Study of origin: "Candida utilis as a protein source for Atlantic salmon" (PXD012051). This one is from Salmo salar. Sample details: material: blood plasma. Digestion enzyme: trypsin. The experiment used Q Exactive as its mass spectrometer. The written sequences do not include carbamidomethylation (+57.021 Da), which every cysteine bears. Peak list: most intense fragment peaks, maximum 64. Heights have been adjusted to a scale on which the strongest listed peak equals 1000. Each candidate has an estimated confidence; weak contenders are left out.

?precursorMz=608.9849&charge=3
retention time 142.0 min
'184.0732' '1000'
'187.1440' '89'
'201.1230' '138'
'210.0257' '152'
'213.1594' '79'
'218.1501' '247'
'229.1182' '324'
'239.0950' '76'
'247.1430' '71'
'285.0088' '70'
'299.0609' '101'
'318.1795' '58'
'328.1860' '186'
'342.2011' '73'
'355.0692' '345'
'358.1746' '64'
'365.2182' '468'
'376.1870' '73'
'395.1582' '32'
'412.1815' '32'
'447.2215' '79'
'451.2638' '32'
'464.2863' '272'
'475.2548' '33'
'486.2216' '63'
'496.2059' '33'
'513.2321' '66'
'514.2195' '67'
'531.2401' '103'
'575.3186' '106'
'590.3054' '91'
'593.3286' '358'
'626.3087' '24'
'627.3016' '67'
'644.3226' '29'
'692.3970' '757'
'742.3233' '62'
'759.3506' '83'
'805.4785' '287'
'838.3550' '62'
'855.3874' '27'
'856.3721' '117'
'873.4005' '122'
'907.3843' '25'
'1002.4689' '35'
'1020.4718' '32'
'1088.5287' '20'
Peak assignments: 692.3970 y6; 365.2182 y3; 593.3286 y5; 229.1182 int LD; 805.4785 y7; 464.2863 y4; 218.1501 y2; 328.1860 int VEV; 201.1230 y2-NH3; 873.4005 b8; 856.3721 b8-NH3; 575.3186 y5-H2O; 531.2401 b5; 187.1440 a2; 759.3506 b7; 213.1594 int LV; 447.2215 int EVFA; 376.1870 int EVF; 342.2011 int LVE; 247.1430 int VF; 627.3016 b6-NH3; 513.2321 b5-H2O; 358.1746 int EVF-H2O; 742.3233 b7-NH3; 318.1795 int VFA; 475.2548 int VEVF; 644.3226 b6; 855.3874 b8-H2O; 626.3087 b6-H2O
Rank 1: LTDNSLDNFLVEVFAK
Conf.: secure, 99%
Other contenders: none close
Molecular formula: C83H129N19O27
Matched intensity: 66%
Source protein: Inter-alpha-trypsin inhibitor heavy chain H3 (LOC106565822, A0A1S3LD30)
Neutral mass: 1823.933 Da
Residues whose order the peaks leave open: L1-S5, A15-K16